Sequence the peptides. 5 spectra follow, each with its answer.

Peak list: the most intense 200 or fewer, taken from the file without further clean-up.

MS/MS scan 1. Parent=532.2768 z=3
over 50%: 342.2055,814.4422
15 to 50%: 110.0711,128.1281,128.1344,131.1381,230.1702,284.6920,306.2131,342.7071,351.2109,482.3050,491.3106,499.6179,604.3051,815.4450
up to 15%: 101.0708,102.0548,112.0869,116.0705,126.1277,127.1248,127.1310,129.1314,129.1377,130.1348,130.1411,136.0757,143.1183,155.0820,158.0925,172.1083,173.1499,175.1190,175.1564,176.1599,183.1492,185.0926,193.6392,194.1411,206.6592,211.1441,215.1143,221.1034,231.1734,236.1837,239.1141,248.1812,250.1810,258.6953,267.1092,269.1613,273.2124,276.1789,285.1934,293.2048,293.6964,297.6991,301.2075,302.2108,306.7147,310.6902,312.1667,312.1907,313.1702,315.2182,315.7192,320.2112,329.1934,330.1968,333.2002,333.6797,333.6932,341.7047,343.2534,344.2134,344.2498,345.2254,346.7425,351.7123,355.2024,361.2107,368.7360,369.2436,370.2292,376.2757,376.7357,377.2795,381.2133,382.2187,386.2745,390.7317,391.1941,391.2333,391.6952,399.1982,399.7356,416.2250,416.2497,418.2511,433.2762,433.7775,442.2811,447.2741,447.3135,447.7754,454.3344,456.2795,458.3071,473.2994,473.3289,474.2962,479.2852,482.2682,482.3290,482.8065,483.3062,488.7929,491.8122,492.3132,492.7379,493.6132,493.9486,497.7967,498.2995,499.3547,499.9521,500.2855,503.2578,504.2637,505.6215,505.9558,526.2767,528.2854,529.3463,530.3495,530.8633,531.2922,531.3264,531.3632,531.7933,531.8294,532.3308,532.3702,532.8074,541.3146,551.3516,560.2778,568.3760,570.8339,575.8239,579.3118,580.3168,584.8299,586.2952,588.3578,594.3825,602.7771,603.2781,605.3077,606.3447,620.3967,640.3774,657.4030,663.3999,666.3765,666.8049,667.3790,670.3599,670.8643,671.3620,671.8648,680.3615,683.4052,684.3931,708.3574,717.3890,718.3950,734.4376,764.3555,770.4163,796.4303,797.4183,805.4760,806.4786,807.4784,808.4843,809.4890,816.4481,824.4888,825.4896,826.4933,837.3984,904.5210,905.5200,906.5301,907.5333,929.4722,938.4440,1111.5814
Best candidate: (tmt)-RIS(ph)DPLTSSPGR
ID confidence: secure, 99%
Theoretical neutral mass: 1593.8079 Da | Intensity explained: 57%
Interpreted peaks:
m/z 112.0869: immonium R-NH3
m/z 126.1277: tag reporter
m/z 127.1248: tag reporter
m/z 127.1310: tag reporter
m/z 128.1281: tag reporter
m/z 128.1344: tag reporter
m/z 129.1314: tag reporter
m/z 129.1377: tag reporter
m/z 130.1348: tag reporter
m/z 130.1411: tag reporter
m/z 131.1381: tag reporter
m/z 155.0820: internal PG
m/z 158.0925: y1-NH3
m/z 175.1190: y1
m/z 183.1492: internal PL-CO
m/z 185.0926: internal SP
m/z 193.6392: b1^2
m/z 194.1411: b1^2+i
m/z 211.1441: internal PL
m/z 215.1143: y2-NH3
m/z 230.1702: tag ion
m/z 231.1734: tag ion+i
m/z 250.1810: b2^2
m/z 284.6920: b3-H3PO4^2
m/z 285.1934: b3-H3PO4^2+i
m/z 312.1667: y3-NH3
m/z 312.1907: internal PLT
m/z 313.1702: y3-NH3+i
m/z 329.1934: y3
m/z 330.1968: y3+i
m/z 333.6797: b3^2
m/z 342.2055: b4-H3PO4^2
m/z 342.7071: b4-H3PO4^2+i
m/z 386.2745: b1
m/z 390.7317: b5-H3PO4^2
m/z 391.1941: b4^2
m/z 391.2333: b5-H3PO4^2+i
m/z 391.6952: b4^2+i
m/z 399.1982: y4-NH3
m/z 416.2250: y4
m/z 447.2741: b6-H3PO4^2
m/z 447.7754: b6-H3PO4^2+i
m/z 482.3290: b2-NH3
m/z 497.7967: b7-H3PO4^2
m/z 498.2995: b7-H3PO4^2+i
m/z 499.3547: b2
m/z 499.6179: parent-H3PO4^3
m/z 499.9521: parent-H3PO4^3+i
m/z 500.2855: parent-H3PO4^3+2i
m/z 503.2578: y5
m/z 504.2637: y5+i
m/z 526.2767: parent-H2O^3
m/z 541.3146: b8-H3PO4^2
m/z 568.3760: b3-H3PO4
m/z 584.8299: b9-H3PO4^2
m/z 586.2952: y6-H2O
m/z 604.3051: y6
m/z 605.3077: y6+i
m/z 683.4052: b4-H3PO4
m/z 717.3890: y7
m/z 718.3950: y7+i
m/z 764.3555: b4-NH3
m/z 796.4303: y8-H2O
m/z 797.4183: y8-NH3
m/z 814.4422: y8
m/z 815.4450: y8+i
m/z 816.4481: y8+2i
m/z 929.4722: y9
m/z 1111.5814: y11-H3PO4

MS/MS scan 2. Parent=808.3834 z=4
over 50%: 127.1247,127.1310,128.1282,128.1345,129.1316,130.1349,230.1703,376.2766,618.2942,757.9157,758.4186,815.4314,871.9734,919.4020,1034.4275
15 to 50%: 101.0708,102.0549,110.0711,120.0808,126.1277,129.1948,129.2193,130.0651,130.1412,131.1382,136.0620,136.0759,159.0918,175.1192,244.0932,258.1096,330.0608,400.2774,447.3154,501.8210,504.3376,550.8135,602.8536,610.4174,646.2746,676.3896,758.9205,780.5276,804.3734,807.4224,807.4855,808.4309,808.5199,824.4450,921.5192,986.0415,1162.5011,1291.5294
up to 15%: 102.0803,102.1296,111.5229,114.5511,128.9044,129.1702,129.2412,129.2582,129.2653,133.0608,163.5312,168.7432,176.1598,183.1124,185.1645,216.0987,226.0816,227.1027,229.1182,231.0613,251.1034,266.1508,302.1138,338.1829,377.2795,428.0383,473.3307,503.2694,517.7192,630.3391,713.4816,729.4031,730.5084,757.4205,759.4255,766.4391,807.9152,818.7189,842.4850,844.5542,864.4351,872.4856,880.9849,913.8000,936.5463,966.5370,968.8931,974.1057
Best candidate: (tmt)-TDGDWDDQEVLDYFSDK(tmt)ES(ph)AK(tmt)
ID confidence: secure, 98%
Theoretical neutral mass: 3229.4949 Da | Intensity explained: 67%
Interpreted peaks:
m/z 101.0708: immonium Q
m/z 102.0549: immonium E
m/z 120.0808: immonium F
m/z 126.1277: tag reporter
m/z 127.1247: tag reporter
m/z 127.1310: tag reporter
m/z 128.1282: tag reporter
m/z 128.1345: tag reporter
m/z 129.1316: tag reporter
m/z 130.1349: tag reporter
m/z 130.1412: tag reporter
m/z 131.1382: tag reporter
m/z 136.0759: immonium Y
m/z 159.0918: immonium W
m/z 216.0987: internal DQ-CO
m/z 229.1182: internal EV
m/z 230.1703: tag ion
m/z 231.0613: internal DD
m/z 244.0932: internal DQ
m/z 258.1096: internal QE
m/z 302.1138: internal DW
m/z 376.2766: y1
m/z 377.2795: y1+i
m/z 447.3154: y2
m/z 501.8210: y5-H3PO4^2
m/z 503.2694: b3
m/z 550.8135: y5^2
m/z 602.8536: y7-H3PO4^2
m/z 618.2942: b4
m/z 676.3896: y8-H3PO4^2
m/z 757.9157: y9-H3PO4^2
m/z 758.4186: y9-H3PO4^2+i
m/z 758.9205: y9-H3PO4^2+2i
m/z 759.4255: y9-H3PO4^2+3i
m/z 804.3734: b5
m/z 815.4314: y10-H3PO4^2
m/z 871.9734: y11-H3PO4^2
m/z 919.4020: b6
m/z 921.5192: y12-H3PO4^2
m/z 986.0415: y13-H3PO4^2
m/z 1034.4275: b7
m/z 1162.5011: b8
m/z 1291.5294: b9

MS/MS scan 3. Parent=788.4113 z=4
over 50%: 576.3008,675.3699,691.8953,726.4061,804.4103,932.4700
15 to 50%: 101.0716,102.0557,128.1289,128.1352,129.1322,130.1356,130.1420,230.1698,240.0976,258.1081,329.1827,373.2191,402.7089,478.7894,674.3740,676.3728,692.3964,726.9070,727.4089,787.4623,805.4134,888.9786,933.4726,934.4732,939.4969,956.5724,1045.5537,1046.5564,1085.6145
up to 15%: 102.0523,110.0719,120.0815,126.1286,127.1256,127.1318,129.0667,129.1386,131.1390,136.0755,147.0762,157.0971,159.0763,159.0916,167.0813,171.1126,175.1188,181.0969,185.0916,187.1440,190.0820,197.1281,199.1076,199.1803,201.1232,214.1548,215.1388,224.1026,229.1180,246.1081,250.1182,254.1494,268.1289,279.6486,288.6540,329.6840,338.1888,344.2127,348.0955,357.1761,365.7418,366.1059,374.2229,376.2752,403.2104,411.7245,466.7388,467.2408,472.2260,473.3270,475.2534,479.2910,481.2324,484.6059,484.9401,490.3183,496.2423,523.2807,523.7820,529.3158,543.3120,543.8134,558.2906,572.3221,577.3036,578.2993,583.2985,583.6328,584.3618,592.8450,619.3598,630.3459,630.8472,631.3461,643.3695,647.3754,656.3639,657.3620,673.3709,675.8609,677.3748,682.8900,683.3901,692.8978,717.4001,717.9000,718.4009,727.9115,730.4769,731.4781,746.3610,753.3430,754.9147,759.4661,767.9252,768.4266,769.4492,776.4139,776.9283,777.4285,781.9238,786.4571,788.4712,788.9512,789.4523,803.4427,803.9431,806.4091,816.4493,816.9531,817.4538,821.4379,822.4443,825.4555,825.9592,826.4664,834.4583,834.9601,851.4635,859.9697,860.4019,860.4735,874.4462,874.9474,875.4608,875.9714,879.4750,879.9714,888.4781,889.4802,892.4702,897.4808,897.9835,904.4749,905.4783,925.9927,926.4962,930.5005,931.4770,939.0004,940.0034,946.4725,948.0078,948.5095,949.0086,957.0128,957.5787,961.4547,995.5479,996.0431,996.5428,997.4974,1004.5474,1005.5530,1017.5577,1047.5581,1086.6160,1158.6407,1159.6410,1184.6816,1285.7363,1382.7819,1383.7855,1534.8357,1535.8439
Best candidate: (tmt)-NMTVEQLLTGSPTS(ph)PTVEPEK(tmt)PTR
ID confidence: secure, 98%
Theoretical neutral mass: 3149.6085 Da | Intensity explained: 68%
Interpreted peaks:
m/z 101.0716: immonium Q
m/z 102.0557: immonium E
m/z 126.1286: tag reporter
m/z 127.1256: tag reporter
m/z 127.1318: tag reporter
m/z 128.1289: tag reporter
m/z 128.1352: tag reporter
m/z 129.1322: tag reporter
m/z 129.1386: tag reporter
m/z 130.1356: tag reporter
m/z 130.1420: tag reporter
m/z 131.1390: tag reporter
m/z 157.0971: internal SP-CO
m/z 159.0763: internal TG
m/z 167.0813: internal SP-H2O
m/z 171.1126: internal PT-CO
m/z 175.1188: y1
m/z 181.0969: internal PT-H2O
m/z 185.0916: internal SP
m/z 187.1440: internal LT-CO
m/z 197.1281: internal LT-H2O
m/z 199.1076: internal PT
m/z 201.1232: internal TV
m/z 215.1388: internal LT
m/z 229.1180: internal VE
m/z 230.1698: tag ion
m/z 240.0976: internal EQ-H2O
m/z 246.1081: internal TGS
m/z 258.1081: internal EQ
m/z 344.2127: b1
m/z 348.0955: internal PTS(ph)-H2O
m/z 357.1761: internal VEQ
m/z 365.7418: y4^2
m/z 366.1059: internal PTS(ph)
m/z 373.2191: y3
m/z 374.2229: y3+i
m/z 475.2534: b2
m/z 478.7894: y6^2
m/z 479.2910: y6^2+i
m/z 543.3120: y7^2
m/z 543.8134: y7^2+i
m/z 558.2906: b3-H2O
m/z 576.3008: b3
m/z 577.3036: b3+i
m/z 583.2985: y13^3
m/z 583.6328: y13^3+i
m/z 584.3618: internal PEK(tmt)
m/z 592.8450: y8^2
m/z 643.3695: y9^2
m/z 647.3754: a4
m/z 657.3620: b4-H2O
m/z 675.3699: b4
m/z 676.3728: b4+i
m/z 677.3748: b4+2i
m/z 682.8900: y10-H2O^2
m/z 683.3901: y10-H2O^2+i
m/z 691.8953: y10^2
m/z 692.3964: y10^2+i
m/z 692.8978: y10^2+2i
m/z 726.4061: y11-H3PO4^2
m/z 726.9070: y11-H3PO4^2+i
m/z 727.4089: y11-H3PO4^2+2i
m/z 727.9115: y11-H3PO4^2+3i
m/z 730.4769: y4
m/z 731.4781: y4+i
m/z 776.4139: a5
m/z 776.9283: y12-H3PO4^2
m/z 777.4285: y12-H3PO4^2+i
m/z 804.4103: b5
m/z 805.4134: b5+i
m/z 825.4555: y13-H3PO4^2
m/z 825.9592: y13-H3PO4^2+i
m/z 826.4664: y13-H3PO4^2+2i
m/z 874.4462: y13^2
m/z 874.9474: y13^2+i
m/z 897.4808: y15-H3PO4^2
m/z 897.9835: y15-H3PO4^2+i
m/z 904.4749: a6
m/z 905.4783: a6+i
m/z 932.4700: b6
m/z 933.4726: b6+i
m/z 934.4732: b6+2i
m/z 946.4725: y15^2
m/z 948.0078: y16-H3PO4^2
m/z 948.5095: y16-H3PO4^2+i
m/z 949.0086: y16-H3PO4^2+2i
m/z 956.5724: y6
m/z 957.5787: y6+i
m/z 1004.5474: y17-H3PO4^2
m/z 1017.5577: a7
m/z 1045.5537: b7
m/z 1046.5564: b7+i
m/z 1047.5581: b7+2i
m/z 1085.6145: y7
m/z 1086.6160: y7+i
m/z 1158.6407: b8
m/z 1159.6410: b8+i
m/z 1184.6816: y8
m/z 1285.7363: y9
m/z 1382.7819: y10
m/z 1383.7855: y10+i

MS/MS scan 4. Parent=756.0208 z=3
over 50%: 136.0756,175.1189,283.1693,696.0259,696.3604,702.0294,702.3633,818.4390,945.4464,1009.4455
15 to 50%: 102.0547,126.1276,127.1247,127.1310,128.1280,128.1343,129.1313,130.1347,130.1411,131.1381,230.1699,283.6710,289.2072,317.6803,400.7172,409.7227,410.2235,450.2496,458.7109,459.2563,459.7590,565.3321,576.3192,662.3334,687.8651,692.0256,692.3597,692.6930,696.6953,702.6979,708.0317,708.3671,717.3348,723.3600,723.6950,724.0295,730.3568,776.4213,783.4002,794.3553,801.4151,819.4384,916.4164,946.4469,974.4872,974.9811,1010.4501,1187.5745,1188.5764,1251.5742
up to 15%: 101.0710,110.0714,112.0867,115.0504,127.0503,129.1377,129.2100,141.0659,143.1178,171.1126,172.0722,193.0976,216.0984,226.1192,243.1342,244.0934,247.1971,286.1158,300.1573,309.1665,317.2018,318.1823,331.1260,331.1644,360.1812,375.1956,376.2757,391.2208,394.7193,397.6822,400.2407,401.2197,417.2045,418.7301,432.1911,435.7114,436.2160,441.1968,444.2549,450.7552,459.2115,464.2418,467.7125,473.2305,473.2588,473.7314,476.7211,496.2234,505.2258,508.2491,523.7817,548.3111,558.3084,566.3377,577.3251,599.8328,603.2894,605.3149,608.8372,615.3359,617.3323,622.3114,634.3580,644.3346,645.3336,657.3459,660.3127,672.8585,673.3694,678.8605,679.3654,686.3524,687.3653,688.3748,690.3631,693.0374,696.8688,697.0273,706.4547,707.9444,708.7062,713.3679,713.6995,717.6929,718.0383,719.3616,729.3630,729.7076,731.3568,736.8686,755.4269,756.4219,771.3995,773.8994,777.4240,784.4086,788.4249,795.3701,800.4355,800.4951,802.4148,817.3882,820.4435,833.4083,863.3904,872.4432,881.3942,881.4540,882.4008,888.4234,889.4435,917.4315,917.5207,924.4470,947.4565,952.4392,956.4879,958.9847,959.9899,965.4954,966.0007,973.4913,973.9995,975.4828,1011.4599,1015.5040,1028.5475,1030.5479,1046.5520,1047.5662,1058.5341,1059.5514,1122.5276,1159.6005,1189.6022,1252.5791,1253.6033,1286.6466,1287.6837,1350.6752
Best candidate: (tmt)-SM(ox)GTGDSAGLEVPSS(ph)PHRR
ID confidence: probable, 95%
Theoretical neutral mass: 2265.0412 Da | Intensity explained: 48%
Interpreted peaks:
m/z 102.0547: immonium E
m/z 110.0714: immonium H
m/z 112.0867: immonium R-NH3
m/z 126.1276: tag reporter
m/z 127.1247: tag reporter
m/z 127.1310: tag reporter
m/z 128.1280: tag reporter
m/z 128.1343: tag reporter
m/z 129.1313: tag reporter
m/z 129.1377: tag reporter
m/z 130.1347: tag reporter
m/z 130.1411: tag reporter
m/z 131.1381: tag reporter
m/z 175.1189: y1
m/z 216.0984: internal GTG
m/z 230.1699: tag ion
m/z 283.1693: y4^2
m/z 283.6710: y4^2+i
m/z 289.2072: a1
m/z 300.1573: internal GLE
m/z 317.2018: b1
m/z 317.6803: y5-H3PO4^2
m/z 318.1823: y5-H3PO4^2+i
m/z 331.1260: internal GTGD
m/z 391.2208: internal PHR
m/z 400.2407: b2-CH4SO
m/z 409.7227: y7-H3PO4^2
m/z 410.2235: y7-H3PO4^2+i
m/z 458.7109: y7^2
m/z 459.2115: y7^2+i
m/z 459.2563: y8-H3PO4^2
m/z 459.7590: y8-H3PO4^2+i
m/z 464.2418: b2
m/z 508.2491: y8^2
m/z 523.7817: y9-H3PO4^2
m/z 548.3111: y4-NH3
m/z 558.3084: b4-CH4SO
m/z 565.3321: y4
m/z 566.3377: y4+i
m/z 608.8372: y11-H3PO4^2
m/z 622.3114: b4
m/z 634.3580: y5-H3PO4
m/z 687.8651: y13-H3PO4^2
m/z 723.3600: parent-H3PO4^3
m/z 723.6950: parent-H3PO4^3+i
m/z 724.0295: parent-H3PO4^3+2i
m/z 730.3568: b6-CH4SO
m/z 731.3568: b6-CH4SO+i
m/z 794.3553: b6
m/z 817.3882: b7-CH4SO
m/z 818.4390: y7-H3PO4
m/z 819.4384: y7-H3PO4+i
m/z 820.4435: y7-H3PO4+2i
m/z 881.3942: b7
m/z 882.4008: b7+i
m/z 888.4234: b8-CH4SO
m/z 916.4164: y7
m/z 945.4464: b9-CH4SO
m/z 946.4469: b9-CH4SO+i
m/z 947.4565: b9-CH4SO+2i
m/z 1009.4455: b9
m/z 1010.4501: b9+i
m/z 1011.4599: b9+2i
m/z 1046.5520: y9-H3PO4
m/z 1058.5341: b10-CH4SO
m/z 1122.5276: b10
m/z 1187.5745: b11-CH4SO
m/z 1188.5764: b11-CH4SO+i
m/z 1251.5742: b11
m/z 1252.5791: b11+i
m/z 1286.6466: b12-CH4SO
m/z 1287.6837: y12-H3PO4

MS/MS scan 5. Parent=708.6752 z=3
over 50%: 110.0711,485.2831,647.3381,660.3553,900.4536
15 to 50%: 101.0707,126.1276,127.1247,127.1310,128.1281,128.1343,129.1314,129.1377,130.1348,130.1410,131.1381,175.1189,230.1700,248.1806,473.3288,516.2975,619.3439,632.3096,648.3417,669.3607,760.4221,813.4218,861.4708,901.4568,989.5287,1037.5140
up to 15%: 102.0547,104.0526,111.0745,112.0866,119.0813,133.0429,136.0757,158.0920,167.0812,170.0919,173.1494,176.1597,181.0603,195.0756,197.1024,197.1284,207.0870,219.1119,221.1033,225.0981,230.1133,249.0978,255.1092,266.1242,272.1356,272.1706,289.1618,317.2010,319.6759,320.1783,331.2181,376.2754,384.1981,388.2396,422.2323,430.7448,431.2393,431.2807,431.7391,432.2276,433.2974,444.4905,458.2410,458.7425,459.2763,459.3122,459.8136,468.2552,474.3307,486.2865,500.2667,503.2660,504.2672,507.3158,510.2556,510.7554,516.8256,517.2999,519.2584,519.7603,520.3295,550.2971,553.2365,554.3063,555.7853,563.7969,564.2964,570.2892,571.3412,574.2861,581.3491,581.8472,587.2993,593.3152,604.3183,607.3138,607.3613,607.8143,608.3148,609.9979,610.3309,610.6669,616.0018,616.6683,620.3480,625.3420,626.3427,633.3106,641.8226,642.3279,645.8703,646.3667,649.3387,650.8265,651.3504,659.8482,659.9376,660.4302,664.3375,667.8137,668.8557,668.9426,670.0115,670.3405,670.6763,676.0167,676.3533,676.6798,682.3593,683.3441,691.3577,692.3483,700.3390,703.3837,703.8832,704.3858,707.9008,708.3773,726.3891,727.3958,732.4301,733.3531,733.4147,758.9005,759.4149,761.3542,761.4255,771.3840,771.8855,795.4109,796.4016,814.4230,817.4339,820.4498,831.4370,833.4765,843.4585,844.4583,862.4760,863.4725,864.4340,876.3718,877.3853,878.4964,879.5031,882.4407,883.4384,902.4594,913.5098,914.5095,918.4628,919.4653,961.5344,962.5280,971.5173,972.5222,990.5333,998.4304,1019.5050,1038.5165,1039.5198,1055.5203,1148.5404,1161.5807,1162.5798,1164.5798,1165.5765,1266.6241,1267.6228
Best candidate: (tmt)-TGAGMITQHSSTAS(ph)PVNR
ID confidence: probable, 95%
Theoretical neutral mass: 2123.0034 Da | Intensity explained: 64%
Interpreted peaks:
m/z 101.0707: immonium Q
m/z 104.0526: immonium M
m/z 110.0711: immonium H
m/z 111.0745: immonium H+i
m/z 112.0866: immonium R-NH3
m/z 126.1276: tag reporter
m/z 127.1247: tag reporter
m/z 127.1310: tag reporter
m/z 128.1281: tag reporter
m/z 128.1343: tag reporter
m/z 129.1314: tag reporter
m/z 129.1377: tag reporter
m/z 130.1348: tag reporter
m/z 130.1410: tag reporter
m/z 131.1381: tag reporter
m/z 158.0920: y1-NH3
m/z 175.1189: y1
m/z 197.1024: internal HS-CO
m/z 197.1284: internal PV
m/z 207.0870: internal HS-H2O
m/z 225.0981: internal HS
m/z 230.1133: internal TQ
m/z 230.1700: tag ion
m/z 266.1242: internal QH
m/z 272.1356: y2-NH3
m/z 289.1618: y2
m/z 331.2181: b1
m/z 388.2396: b2
m/z 431.2807: a3
m/z 459.2763: b3
m/z 468.2552: y4-NH3
m/z 485.2831: y4
m/z 486.2865: y4+i
m/z 516.2975: b4
m/z 517.2999: b4+i
m/z 519.2584: y10-H3PO4^2
m/z 519.7603: y10-H3PO4^2+i
m/z 554.3063: y5-H3PO4
m/z 563.7969: b9^2
m/z 564.2964: b9^2+i
m/z 607.3138: b10^2
m/z 607.8143: b10^2+i
m/z 608.3148: b10^2+2i
m/z 619.3439: a5
m/z 620.3480: a5+i
m/z 625.3420: y6-H3PO4
m/z 626.3427: y6-H3PO4+i
m/z 641.8226: b11-H2O^2
m/z 642.3279: b11-H2O^2+i
m/z 647.3381: b5
m/z 648.3417: b5+i
m/z 650.8265: b11^2
m/z 676.0167: parent-H3PO4^3
m/z 676.3533: parent-H3PO4^3+i
m/z 692.3483: b12-H2O^2
m/z 726.3891: y7-H3PO4
m/z 727.3958: y7-H3PO4+i
m/z 732.4301: a6
m/z 760.4221: b6
m/z 761.4255: b6+i
m/z 771.3840: b14-H3PO4^2
m/z 771.8855: b14-H3PO4^2+i
m/z 813.4218: y8-H3PO4
m/z 814.4230: y8-H3PO4+i
m/z 833.4765: a7
m/z 843.4585: b7-H2O
m/z 844.4583: b7-H2O+i
m/z 861.4708: b7
m/z 862.4760: b7+i
m/z 863.4725: b7+2i
m/z 900.4536: y9-H3PO4
m/z 901.4568: y9-H3PO4+i
m/z 902.4594: y9-H3PO4+2i
m/z 961.5344: a8
m/z 971.5173: b8-H2O
m/z 972.5222: b8-H2O+i
m/z 989.5287: b8
m/z 990.5333: b8+i
m/z 998.4304: y9
m/z 1037.5140: y10-H3PO4
m/z 1038.5165: y10-H3PO4+i
m/z 1039.5198: y10-H3PO4+2i
m/z 1165.5765: y11-H3PO4
m/z 1266.6241: y12-H3PO4
m/z 1267.6228: y12-H3PO4+i

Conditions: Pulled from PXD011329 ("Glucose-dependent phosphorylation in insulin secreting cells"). Taxonomy: Rattus norvegicus. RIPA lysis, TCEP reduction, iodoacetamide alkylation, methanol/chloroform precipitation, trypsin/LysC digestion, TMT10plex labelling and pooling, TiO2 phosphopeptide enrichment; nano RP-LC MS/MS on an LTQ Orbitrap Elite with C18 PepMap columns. The protease here was trypsin. Instrument = LTQ Orbitrap Elite.